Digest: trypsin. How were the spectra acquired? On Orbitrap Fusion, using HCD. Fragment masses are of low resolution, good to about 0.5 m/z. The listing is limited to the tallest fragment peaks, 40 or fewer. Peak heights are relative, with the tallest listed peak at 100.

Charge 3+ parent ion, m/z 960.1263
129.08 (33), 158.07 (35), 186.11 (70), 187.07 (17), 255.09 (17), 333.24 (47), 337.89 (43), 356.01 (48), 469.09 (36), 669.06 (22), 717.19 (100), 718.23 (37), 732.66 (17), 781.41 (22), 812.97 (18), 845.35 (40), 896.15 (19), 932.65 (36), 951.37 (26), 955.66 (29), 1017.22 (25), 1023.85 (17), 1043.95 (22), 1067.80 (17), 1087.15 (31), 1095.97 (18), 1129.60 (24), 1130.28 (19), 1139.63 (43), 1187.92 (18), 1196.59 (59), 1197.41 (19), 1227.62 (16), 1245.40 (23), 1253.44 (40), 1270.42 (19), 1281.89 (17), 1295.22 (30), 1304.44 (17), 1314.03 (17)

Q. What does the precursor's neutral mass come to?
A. 2877.357 Da [(m/z − 1.00728) × 3].

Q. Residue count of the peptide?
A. The peptide is 27 residues long.

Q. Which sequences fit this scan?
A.
- NASTINSGSQQQAQSMSSIIKPGDDWK (99%)

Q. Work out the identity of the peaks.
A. 129.08 y1-18 | 158.07 a2 | 186.11 b2 | 255.09 b3-18 | 333.24 y2 | 356.01 b4-18 | 469.09 b5-18 | 717.19 y6 | 718.23 y6 M+1 | 732.66 y13(2+) | 845.35 y7 | 896.15 y16(2+) | 1017.22 b20(2+) | 1023.85 y18(2+) | 1067.80 y19(2+) | 1087.15 y20-18(2+) | 1095.97 y20(2+) | 1130.28 b22(2+) | 1139.63 y21(2+) | 1196.59 y22(2+) | 1227.62 y11-18 | 1245.40 y11 | 1253.44 y23(2+)